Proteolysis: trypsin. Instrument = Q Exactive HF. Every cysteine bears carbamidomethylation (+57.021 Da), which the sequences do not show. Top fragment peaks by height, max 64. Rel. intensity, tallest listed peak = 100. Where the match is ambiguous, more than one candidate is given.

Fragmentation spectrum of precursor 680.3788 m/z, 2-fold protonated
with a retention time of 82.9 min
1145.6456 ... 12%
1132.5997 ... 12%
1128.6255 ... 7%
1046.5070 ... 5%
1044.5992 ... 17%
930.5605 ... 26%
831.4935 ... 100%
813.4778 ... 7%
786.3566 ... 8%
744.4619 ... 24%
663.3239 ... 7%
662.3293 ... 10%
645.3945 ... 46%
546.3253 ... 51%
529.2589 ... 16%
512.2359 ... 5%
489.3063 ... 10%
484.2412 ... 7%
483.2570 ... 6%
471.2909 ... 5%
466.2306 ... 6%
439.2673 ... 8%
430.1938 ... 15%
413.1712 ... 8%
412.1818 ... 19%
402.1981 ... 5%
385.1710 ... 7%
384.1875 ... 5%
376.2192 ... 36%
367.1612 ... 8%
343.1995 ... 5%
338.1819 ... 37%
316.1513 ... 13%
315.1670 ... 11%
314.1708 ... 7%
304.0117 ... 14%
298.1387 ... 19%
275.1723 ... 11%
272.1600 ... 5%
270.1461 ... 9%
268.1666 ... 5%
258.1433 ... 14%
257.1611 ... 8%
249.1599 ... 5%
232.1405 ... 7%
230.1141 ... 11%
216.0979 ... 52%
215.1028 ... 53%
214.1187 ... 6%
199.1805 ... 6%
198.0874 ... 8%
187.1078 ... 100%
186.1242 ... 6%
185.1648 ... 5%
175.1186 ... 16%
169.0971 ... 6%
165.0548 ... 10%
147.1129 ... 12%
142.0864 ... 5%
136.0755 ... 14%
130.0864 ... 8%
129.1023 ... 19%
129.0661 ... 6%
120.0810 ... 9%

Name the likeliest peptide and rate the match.
DVTNVSVVGLTQK (99%)

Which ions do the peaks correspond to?
y1 at 147.1129, y2 at 275.1723, y3 at 376.2192, y4 at 489.3063, y5 at 546.3253, y6 at 645.3945, y7 at 744.4619, y8 at 831.4935, y9 at 930.5605, y10 at 1044.5992, y11 at 1145.6456, b2 at 215.1028, b3 at 316.1513, b4 at 430.1938, b5 at 529.2589, y1-H2O at 129.1023, y1-NH3 at 130.0864, y2-H2O at 257.1611, y2-NH3 at 258.1433, y4-H2O at 471.2909, y8-H2O at 813.4778, y11-NH3 at 1128.6255, b3-H2O at 298.1387, b4-H2O at 412.1818, b4-NH3 at 413.1712, b5-NH3 at 512.2359, a2 at 187.1078, a4 at 402.1981, internal NV-CO at 186.1242, internal TN-H2O at 198.0874, internal NV at 214.1187, internal TN at 216.0979, internal TQ at 230.1141, internal GLT at 272.1600, internal VTN at 315.1670, internal LTQ at 343.1995

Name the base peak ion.
m/z: 187.1078 | Ion: a2 | Description: the first 2 residues (DV), charge 1+, minus CO

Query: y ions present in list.
y1, y2, y3, y4, y5, y6, y7, y8, y9, y10 and y11.

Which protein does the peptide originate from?
Potassium channel protein (HCBAA847_2112, A0AAI8QI08), residues 315 to 327.